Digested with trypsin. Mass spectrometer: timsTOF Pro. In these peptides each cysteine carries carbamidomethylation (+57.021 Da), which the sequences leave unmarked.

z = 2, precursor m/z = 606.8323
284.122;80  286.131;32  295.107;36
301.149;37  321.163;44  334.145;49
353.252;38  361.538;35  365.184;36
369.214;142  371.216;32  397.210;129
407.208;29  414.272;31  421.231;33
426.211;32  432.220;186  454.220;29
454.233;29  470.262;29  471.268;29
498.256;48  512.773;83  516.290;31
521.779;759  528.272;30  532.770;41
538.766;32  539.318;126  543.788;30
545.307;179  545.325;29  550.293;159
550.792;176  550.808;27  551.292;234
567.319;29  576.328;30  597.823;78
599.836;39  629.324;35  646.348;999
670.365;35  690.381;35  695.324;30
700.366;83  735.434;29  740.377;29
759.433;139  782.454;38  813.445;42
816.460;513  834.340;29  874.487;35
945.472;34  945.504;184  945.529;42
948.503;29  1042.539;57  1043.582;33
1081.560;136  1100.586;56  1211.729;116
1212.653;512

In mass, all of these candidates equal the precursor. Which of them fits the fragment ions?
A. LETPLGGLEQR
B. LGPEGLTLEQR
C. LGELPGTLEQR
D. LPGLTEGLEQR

Answer: B
b and y ions matched in the spectrum: 3 for A, 12 for B, 7 for C and 4 for D.

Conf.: 99%
Peak labels: a4 = 369.214, y6-H2O++ = 371.216, b4 = 397.210, y3 = 432.220, b5 = 454.233, internal PEGLT = 498.256, y9-H2O++ = 512.773, y9++ = 521.779, y4-NH3 = 528.272, a6 = 539.318, y4 = 545.307, y10++ = 550.293, y10++ isotope = 550.792, y10++ 2nd isotope = 551.292, b6 = 567.319, precursor-H2O++ = 597.823, y5-NH3 = 629.324, y5 = 646.348, y6 = 759.433, y7 = 816.460, y8 = 945.504, y9 = 1042.539, y10-H2O = 1081.560